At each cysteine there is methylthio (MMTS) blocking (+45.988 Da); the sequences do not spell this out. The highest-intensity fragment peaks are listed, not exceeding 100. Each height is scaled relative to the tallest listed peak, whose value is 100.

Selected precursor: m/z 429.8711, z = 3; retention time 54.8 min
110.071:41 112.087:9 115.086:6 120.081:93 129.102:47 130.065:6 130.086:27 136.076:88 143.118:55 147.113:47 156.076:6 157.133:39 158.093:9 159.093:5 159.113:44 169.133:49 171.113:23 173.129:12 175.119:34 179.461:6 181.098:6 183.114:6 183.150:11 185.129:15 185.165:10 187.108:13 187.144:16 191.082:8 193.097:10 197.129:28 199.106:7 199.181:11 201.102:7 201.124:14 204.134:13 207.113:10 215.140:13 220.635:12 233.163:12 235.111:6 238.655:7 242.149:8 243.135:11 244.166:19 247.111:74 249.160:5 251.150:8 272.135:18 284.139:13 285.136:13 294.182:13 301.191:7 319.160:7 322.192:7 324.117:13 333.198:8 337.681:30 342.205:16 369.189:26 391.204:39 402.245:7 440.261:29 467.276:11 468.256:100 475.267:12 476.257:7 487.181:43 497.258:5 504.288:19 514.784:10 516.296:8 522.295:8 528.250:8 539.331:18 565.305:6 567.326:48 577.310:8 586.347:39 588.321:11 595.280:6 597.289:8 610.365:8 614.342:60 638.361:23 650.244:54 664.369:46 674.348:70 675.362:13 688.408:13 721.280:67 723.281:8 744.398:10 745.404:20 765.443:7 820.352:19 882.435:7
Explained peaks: [(112.09, "immonium R-NH3"), (136.08, "immonium Y"), (158.09, "y1-NH3"), (175.12, "y1"), (272.14, "b2"), (324.12, "y2"), (369.19, "b3"), (440.26, "a4"), (468.26, "b4"), (487.18, "y3"), (539.33, "a5"), (567.33, "b5"), (610.37, "a6"), (638.36, "b6"), (650.24, "y4"), (721.28, "y5"), (820.35, "y6")]
Matches:
1. RDPVVAYYCR - 99%
Modified residues: only the fixed ones
Chemical formula: C56H86N16O15S2
Error: +1.1 ppm
Bond coverage: 8 of 9
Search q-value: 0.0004
Protein: Vacuolar protein sorting-associated protein VTA1 homolog (Vta1, A6JP73)
Organism: Rattus norvegicus
Neutral mass: 1286.591 Da

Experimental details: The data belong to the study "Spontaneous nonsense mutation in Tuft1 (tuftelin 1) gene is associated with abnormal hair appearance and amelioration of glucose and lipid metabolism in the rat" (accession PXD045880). The sample was prepared from Rattus norvegicus. The sample: strain: BXH6 recombinant inbred; material: liver; genotype: wild type. Proteolytic enzyme: trypsin. Acquisition details: instrument Orbitrap Exploris 480, fragmentation HCD.